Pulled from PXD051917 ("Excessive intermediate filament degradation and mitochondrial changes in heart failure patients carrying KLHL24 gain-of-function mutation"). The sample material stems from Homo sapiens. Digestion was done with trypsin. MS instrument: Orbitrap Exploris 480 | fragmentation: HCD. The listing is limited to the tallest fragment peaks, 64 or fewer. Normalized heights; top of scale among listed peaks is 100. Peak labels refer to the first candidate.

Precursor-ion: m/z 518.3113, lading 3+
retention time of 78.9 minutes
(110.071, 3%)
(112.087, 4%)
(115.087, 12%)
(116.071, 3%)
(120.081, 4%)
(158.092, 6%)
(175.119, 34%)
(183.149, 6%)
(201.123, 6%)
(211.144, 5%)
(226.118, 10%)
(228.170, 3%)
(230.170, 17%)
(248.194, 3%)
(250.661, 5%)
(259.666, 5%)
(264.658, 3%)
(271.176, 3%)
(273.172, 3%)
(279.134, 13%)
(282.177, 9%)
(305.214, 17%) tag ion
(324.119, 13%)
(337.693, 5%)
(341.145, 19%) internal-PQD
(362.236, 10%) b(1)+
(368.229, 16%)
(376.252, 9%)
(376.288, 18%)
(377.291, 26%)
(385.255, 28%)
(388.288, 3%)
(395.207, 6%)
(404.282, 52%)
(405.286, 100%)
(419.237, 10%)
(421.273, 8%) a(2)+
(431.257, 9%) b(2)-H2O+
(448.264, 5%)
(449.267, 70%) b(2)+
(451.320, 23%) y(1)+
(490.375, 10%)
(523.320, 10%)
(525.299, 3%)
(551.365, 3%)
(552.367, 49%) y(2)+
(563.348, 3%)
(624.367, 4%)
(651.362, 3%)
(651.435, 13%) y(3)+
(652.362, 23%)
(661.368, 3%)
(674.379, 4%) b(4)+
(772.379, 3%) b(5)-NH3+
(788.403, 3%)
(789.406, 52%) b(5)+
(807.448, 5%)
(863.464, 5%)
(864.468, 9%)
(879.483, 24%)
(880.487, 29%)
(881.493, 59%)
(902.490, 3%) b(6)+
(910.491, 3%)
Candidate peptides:
* (tmtpro)-GSPQDLVTK(tmtpro), 99%
Mods: a TMTpro tag on the N-terminus and a TMTpro tag on K9 | Calculated monoisotopic mass: 1551.9118 Da | From protein: Collagen alpha-1(XII) chain (COL12A1, Q99715) | Protein positions: 906-914 | Taxon: Homo sapiens | Precursor neutral mass: 1551.912 Da | Order not shown by the fragments: P3-Q4